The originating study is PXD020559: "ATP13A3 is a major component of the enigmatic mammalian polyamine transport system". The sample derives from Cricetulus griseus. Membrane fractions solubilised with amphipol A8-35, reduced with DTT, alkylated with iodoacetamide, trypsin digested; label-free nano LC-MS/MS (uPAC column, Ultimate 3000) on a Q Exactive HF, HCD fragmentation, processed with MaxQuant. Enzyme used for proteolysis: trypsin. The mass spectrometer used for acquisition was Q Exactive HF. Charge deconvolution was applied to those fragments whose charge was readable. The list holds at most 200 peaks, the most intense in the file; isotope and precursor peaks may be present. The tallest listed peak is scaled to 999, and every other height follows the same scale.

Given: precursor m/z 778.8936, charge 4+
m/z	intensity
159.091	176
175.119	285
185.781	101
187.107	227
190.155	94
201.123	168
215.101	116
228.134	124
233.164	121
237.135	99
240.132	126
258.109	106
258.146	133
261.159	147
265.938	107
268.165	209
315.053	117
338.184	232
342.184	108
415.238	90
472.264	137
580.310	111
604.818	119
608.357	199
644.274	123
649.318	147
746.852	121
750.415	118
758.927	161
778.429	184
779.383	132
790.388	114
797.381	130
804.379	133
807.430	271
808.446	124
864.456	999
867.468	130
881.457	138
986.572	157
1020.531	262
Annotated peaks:
  864.456 y6
  175.119 y1
  1020.531 y8
  187.107 b2
  159.091 W immonium
  258.146 internal-SVA
  240.132 internal-SVA-H2O
  258.109 internal-AGE
What it could be: {"SVSVAAGESATLNC(+57.02)TVTSFIPVGPMKWFR": "low"}
Precursor neutral mass: 3111.545 Da